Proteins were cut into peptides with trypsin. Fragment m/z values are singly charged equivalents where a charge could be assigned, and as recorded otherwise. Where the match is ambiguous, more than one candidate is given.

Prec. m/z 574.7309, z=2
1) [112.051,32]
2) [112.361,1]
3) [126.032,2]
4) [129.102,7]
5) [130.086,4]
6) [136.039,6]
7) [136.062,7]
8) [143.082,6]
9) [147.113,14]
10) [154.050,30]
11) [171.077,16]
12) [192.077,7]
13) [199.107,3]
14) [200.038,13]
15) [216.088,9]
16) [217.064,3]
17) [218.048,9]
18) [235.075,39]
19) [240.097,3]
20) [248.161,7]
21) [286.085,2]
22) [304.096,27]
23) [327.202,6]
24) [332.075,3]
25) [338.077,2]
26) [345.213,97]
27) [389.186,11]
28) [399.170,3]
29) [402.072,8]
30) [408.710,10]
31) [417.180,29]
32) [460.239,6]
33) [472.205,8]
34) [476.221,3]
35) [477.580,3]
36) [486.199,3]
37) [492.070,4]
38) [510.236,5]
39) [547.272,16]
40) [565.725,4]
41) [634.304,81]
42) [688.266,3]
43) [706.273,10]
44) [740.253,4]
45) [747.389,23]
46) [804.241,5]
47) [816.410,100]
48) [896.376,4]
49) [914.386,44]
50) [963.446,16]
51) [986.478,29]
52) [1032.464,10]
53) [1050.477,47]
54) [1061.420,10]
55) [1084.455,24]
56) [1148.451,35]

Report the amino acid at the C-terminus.
The residue is lysine (K).

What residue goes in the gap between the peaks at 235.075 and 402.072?
The match is serine (S) with phosphorylation: gap 166.997, residue mass 166.998.

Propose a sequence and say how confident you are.
SM(+15.99)S(+79.97)LSSDPTK
Conf.: very high
Competing matches: none

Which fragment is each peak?
129.102 is y1-H2O+, 130.086 is y1-NH3+, 147.113 is y1+, 171.077 is b2-CH4SO+, 199.107 is int(PT), 217.064 is b2-H2O+, 235.075 is b2+, 248.161 is y2+, 304.096 is b3-H3PO4+, 327.202 is y3-H2O+, 338.077 is b3-CH4SO+, 345.213 is y3+, 402.072 is b3+, 408.710 is y8-H3PO4++, 417.180 is b4-H3PO4+, 460.239 is y4+, 547.272 is y5+, 565.725 is precursor-H2O++, 634.304 is y6+, 706.273 is b7-H3PO4+, 740.253 is b7-CH4SO+, 747.389 is y7+, 804.241 is b7+, 816.410 is y8-H3PO4+, 896.376 is y8-H2O+, 914.386 is y8+, 963.446 is y9-H3PO4+, 1061.420 is y9+, 1148.451 is precursor+

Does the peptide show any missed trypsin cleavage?
Count: 0.

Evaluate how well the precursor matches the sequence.
Computed m/z 574.7307, giving +0.4 ppm error.

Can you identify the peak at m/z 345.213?
At m/z 345.213: y3+, corresponding to the last 3 residues (PTK), charge 1+.